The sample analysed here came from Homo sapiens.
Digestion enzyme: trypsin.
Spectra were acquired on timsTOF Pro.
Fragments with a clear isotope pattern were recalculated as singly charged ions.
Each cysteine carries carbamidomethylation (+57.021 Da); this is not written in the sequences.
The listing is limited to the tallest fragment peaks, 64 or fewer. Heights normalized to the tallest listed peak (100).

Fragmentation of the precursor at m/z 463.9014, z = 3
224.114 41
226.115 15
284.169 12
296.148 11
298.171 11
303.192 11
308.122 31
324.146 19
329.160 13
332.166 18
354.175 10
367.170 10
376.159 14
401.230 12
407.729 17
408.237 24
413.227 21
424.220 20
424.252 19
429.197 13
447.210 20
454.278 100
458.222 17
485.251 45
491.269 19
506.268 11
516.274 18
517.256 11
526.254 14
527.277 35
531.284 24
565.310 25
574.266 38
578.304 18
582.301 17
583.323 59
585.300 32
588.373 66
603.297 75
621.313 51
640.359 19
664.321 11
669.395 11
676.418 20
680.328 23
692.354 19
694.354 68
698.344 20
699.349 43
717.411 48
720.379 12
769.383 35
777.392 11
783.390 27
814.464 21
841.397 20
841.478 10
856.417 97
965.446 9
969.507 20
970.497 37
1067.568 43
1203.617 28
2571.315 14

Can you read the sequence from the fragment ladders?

The uncharged mass of the precursor at m/z 463.9014 (3+) is 1388.682 Da.

The y ladder begins at 19.018 (water plus a proton) and is read from the C-terminus:
y2 284.169: +265.151 = possibly H + K
y4 454.278: +170.109 = possibly A + V, or G + L/I
y5 583.323: +129.045 = E
y6 698.344: +115.021 = D
y7 769.383: +71.039 = A
y8 856.417: +87.034 = S
y9 969.507: +113.090 = L/I
y11 1203.617: +234.110 = possibly A + Y, or F + S, or H + P
Whole peptide (MH+) minus the last y ion: 186.07 = W

Start at 1.007 (a proton) and follow the b series from the N-terminus:
b2 324.146: +323.139 = possibly H + W
b? 621.313: +297.167 = a gap (residues unknown)
b? 692.354: +71.041 = A

The complement of y 1203.617 lies 137.07 from b 324.146: H
The complement of y 969.507 lies 97.04 from b 324.146: P

Partial sequence: WHPLSADE<gap 170.109><gap 265.151>. L stands for leucine or isoleucine, which have the same mass.

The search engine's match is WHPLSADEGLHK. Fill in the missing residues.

170.109 = GL (calculated 170.106)
265.151 = HK (calculated 265.154)
Its calculated mass is 1388.684 Da, and the precursor gives 1388.682.

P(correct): 99%
Peaks accounted for: 284.169 -> y(2); 454.278 -> y(4); 583.323 -> y(5); 698.344 -> y(6); 769.383 -> y(7); 856.417 -> y(8); 969.507 -> y(9); 485.251 -> y(9)++; 1203.617 -> y(11); 324.146 -> b(2); 621.313 -> b(5); 692.354 -> b(6); 565.310 -> y(5)-H2O; 680.328 -> y(6)-H2O; 516.274 -> b(4)-H2O; 603.297 -> b(5)-H2O; 296.148 -> a(2); 458.222 -> precursor-NH3+++